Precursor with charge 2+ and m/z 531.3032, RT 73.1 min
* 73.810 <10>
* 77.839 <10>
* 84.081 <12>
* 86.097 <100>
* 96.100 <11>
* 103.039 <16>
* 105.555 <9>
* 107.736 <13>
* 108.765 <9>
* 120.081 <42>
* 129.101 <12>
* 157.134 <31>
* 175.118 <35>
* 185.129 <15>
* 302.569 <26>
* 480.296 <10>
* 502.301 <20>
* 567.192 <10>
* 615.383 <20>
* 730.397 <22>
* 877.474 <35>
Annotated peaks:
- 175.12: y1 +R
- 502.30: y4 +LVD
- 615.38: y5 +I
- 730.40: y6 +D
- 877.47: y7 +F
- 185.13: b2 +LA
- 157.13: a2
- 86.10: Imm-L/I
- 120.08: Imm-F
Proposed peptide: LAFDILVDR
Match confidence: 99%
PTMs: none; Matched intensity: 69%; Bonds covered: 5 of 8; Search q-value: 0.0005; Taxon: Aspergillus brasiliensis

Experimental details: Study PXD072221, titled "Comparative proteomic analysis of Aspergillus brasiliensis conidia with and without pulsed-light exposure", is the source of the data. Organism: Aspergillus brasiliensis CBS 101740. Conditions of this sample: strain: CBS 101740; material: conidia; treatment: untreated control; dose: 0 J/cm2. The proteins were cleaved with trypsin. The mass spectrometer was Q Exactive HF.